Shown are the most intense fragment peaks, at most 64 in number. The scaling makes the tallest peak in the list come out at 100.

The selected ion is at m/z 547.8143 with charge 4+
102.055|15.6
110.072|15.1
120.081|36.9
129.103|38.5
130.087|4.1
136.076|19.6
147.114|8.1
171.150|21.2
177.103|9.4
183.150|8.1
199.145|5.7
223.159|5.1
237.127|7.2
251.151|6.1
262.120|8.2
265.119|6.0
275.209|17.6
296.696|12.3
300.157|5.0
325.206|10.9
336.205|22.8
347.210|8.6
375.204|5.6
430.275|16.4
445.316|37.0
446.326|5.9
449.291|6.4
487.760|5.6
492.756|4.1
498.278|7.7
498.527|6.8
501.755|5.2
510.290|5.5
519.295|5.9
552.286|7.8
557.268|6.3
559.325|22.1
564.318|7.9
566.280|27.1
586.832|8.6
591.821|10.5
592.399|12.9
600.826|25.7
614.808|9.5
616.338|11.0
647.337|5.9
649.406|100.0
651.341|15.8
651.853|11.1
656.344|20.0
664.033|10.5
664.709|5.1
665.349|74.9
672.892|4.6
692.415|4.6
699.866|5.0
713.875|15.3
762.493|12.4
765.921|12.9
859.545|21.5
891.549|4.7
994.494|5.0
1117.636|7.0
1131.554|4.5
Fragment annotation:
102.055  immonium E
110.072  immonium H
120.081  immonium F
129.103  y(1)-H2O
130.087  y(1)-NH3
136.076  immonium Y
147.114  y(1)
171.150  a(2)
199.145  b(2)
223.159  y(4)^2
251.151  int HL
262.120  int GFG
265.119  int TY
275.209  y(2)
296.696  y(5)^2
325.206  y(6)^2
336.205  b(3)
375.204  int LGFG
430.275  y(8)^2
445.316  y(4)
449.291  b(4)
498.278  y(17)^4
498.527  y(17)^4 M+1
510.290  b(9)-H2O^2
519.295  b(9)^2
564.318  b(5)
591.821  b(10)-H2O^2
600.826  b(10)^2
649.406  y(6)
656.344  b(11)-H2O^2
664.033  y(17)^3
665.349  b(11)^2
692.415  b(6)
713.875  b(12)^2
762.493  y(7)
859.545  y(8)
Ranked matches:
1. VVHLDKPFTYEPLGFGIKK (0.99)
Calculated monoisotopic mass: 2187.2092 Da; Mass error: +8.6 ppm; Backbone bonds with an ion: 14 of 18; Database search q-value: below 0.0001; Protein: Amino acid ABC transporter, periplasmic amino acid-binding protein (DVU_0966, Q72DG3); Stretches of unproven order: P7-T9, G16-I17

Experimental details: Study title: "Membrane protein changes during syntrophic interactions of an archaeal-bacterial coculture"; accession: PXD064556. The study covers Nitratidesulfovibrio vulgaris str. Hildenborough and Methanococcus maripaludis S2. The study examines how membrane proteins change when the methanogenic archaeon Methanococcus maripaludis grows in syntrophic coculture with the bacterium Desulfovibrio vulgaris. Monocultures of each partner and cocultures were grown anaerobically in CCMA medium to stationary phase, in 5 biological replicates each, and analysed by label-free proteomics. Sample conditions: material: whole cells; medium: CCMA medium, anaerobic, 37 °C; time: stationary phase. Proteolysis was carried out with trypsin. MS2 spectra: HCD, acquired on Orbitrap Exploris 480.